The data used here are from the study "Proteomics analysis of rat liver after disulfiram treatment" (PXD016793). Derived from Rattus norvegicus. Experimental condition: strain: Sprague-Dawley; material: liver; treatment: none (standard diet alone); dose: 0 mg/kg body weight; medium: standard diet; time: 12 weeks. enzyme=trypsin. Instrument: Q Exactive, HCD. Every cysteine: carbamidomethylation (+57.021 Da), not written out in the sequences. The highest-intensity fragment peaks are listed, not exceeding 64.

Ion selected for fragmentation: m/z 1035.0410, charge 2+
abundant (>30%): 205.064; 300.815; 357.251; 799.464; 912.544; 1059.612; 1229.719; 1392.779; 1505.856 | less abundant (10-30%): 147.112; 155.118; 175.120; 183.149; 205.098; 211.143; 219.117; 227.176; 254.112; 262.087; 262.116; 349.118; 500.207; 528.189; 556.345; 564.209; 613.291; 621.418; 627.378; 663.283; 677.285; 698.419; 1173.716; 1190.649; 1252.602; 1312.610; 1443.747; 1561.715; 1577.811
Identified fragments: y1 147.112, y3 357.251, y5 556.345, y6 627.378, y7 698.419, y8 799.464, y9 912.544, y10 1059.612, y12 1229.719, y13 1392.779, y14 1505.856, b2 205.064, b3 262.087, b4 349.118, b7 564.209, b8 677.285, b7-64 500.207, b8-64 613.291, b13-18 1252.602, internal-PL-28 183.149, internal-PL 211.143
Ranked matches:
- M[+15.9949]GGSSGALYGLFLTAAAQPLK, probability 0.99
Modified residues: oxidation on M1
Elemental formula: C93H149N23O28S
Theoretical neutral mass: 2068.0663 Da
Mass error: +0.5 ppm
Share of listed intensity explained: 70%
Protein's organism: Rattus norvegicus
Residues whose order the peaks leave open: M1-G2, S5-A7, G10-L11, A17-Q18, P19-L20